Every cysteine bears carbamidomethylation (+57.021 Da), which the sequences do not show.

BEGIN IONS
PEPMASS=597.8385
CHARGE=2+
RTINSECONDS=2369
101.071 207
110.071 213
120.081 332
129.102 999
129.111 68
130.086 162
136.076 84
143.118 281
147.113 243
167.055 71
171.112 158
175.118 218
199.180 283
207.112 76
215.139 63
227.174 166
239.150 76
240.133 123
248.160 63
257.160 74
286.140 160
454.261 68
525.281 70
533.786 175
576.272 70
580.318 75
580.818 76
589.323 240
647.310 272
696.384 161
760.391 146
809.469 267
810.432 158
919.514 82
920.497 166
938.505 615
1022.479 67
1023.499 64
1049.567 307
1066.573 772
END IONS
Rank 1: KQELLEALTK with a sodium ion in place of a proton (+21.982 Da) (unlocalised) [90%]
Protein: X-ray repair cross-complementing protein 6 (XRCC6, P12956); Organism: Homo sapiens; Observed mass: 1193.662 Da
Assignments: imm Q = 101.071; y1-H2O = 129.102; y1-NH3 = 130.086; y1 = 147.113; internal LL-CO = 199.180; internal LT = 215.139; internal LL = 227.174; b2-H2O = 239.150; b2-NH3 = 240.133; y2 = 248.160; b2 = 257.160; y9-NH3^2 = 525.281; y9^2 = 533.786; prec-NH3^2 = 589.323; y6 = 696.384; y7 = 809.469; y8-H2O = 920.497; y8 = 938.505; y9-NH3 = 1049.567; y9 = 1066.573

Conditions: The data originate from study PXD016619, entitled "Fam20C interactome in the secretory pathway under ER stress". The material is from Homo sapiens. Sample conditions: strain: HepG2; material: cells; genotype: FLAG-tagged Fam20C overexpression; extract: anti-FLAG immunoprecipitation, in-gel digest. The digest was prepared with trypsin. Instrument: Q Exactive (fragmentation by HCD).